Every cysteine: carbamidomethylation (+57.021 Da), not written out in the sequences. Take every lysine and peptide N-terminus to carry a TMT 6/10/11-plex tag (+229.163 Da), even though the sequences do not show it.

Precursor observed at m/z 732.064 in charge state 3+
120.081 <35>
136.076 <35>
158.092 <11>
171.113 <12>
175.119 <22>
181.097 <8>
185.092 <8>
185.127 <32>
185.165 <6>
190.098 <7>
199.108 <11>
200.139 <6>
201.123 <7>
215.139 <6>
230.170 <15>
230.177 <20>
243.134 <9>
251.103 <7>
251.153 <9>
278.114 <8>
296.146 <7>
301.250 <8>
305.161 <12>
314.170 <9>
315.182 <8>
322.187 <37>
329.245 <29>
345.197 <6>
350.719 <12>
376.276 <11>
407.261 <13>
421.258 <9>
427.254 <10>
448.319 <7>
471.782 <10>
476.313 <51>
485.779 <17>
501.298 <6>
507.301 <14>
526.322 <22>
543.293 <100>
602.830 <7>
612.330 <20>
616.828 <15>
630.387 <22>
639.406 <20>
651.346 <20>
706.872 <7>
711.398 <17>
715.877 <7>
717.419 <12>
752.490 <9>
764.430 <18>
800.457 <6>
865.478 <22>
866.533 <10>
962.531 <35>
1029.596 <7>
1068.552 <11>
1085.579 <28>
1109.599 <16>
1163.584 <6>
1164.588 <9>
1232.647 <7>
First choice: DRQVLEDFPTISLEFR, probability 0.99
Share of listed intensity explained: 56% | Bond coverage: 12 of 15 | From protein: Squalene synthase (FDFT1, P37268) | Protein positions: 118-133 | Protein's organism: Homo sapiens | Neutral mass: 2193.170 Da | Residues whose order the peaks leave open: V4-L5, S12-E14
Peak assignments:
- 120.081: imm(F)
- 158.092: y1-NH3
- 171.113: int PT-CO
- 175.119: y1
- 181.097: int PT-H2O
- 199.108: int PT
- 201.123: int IS
- 215.139: int TI
- 230.170: intact tag
- 243.134: int LE
- 251.153: b2++
- 305.161: y2-NH3
- 315.182: b3++
- 322.187: y2
- 345.197: b1
- 421.258: b5++
- 485.779: b6++
- 501.298: b2
- 543.293: b7++
- 612.330: b3-NH3
- 616.828: b8++
- 651.346: y5
- 706.872: b10-H2O++
- 711.398: b4-NH3
- 715.877: b10++
- 764.430: y6
- 865.478: y7
- 962.531: y8
- 1068.552: b7-NH3
- 1085.579: b7
- 1109.599: y9
- 1232.647: b8

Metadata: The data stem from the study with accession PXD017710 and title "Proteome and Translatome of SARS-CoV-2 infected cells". The sample material stems from Homo sapiens. Experimental condition: run type: fraction series; material: cells; fraction: 4. The digest was prepared with trypsin. Spectra were recorded on Q Exactive HF using HCD fragmentation.